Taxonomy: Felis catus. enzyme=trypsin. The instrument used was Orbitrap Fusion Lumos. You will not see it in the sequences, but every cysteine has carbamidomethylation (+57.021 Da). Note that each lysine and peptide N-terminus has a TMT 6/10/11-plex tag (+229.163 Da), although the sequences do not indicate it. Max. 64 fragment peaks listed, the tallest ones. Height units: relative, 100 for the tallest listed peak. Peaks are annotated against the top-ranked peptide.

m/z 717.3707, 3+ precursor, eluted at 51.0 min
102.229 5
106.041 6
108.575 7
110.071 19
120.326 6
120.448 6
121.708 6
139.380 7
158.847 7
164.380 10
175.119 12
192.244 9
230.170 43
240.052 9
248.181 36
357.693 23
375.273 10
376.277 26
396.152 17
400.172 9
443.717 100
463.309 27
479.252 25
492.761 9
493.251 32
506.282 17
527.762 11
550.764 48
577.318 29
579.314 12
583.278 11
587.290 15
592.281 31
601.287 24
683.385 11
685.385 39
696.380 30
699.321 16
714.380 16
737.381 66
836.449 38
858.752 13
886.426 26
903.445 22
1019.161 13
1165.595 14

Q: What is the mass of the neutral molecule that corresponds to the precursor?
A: Result 2149.090 Da; calc: (m/z − 1.00728) × 3.

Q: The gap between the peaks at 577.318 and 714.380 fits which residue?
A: Gap: 137.062 | Match: histidine (H) | Residue mass: 137.059

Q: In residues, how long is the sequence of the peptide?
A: It contains 15 residues.

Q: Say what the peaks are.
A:
y1 +K: 376.277
y2 +S: 463.309
y4 +CN: 737.381
y5 +V: 836.449
b2 +FE: 506.282
b3 +A: 577.318
b4 +H: 714.380
b4++: 357.693
b6 +GD: 886.426
b6++: 443.717
b7++ +V: 493.251
b8++ +N(+0.98): 550.764
b9++ +T: 601.287
b9-H2O++: 592.281
imm H: 110.071
intact tag: 230.170

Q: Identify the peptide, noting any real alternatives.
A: FEAHGDVN(+0.98)TIVCNSK
Conf.: very strong

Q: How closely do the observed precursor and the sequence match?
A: Calc. m/z 717.3699, error +1.1 ppm.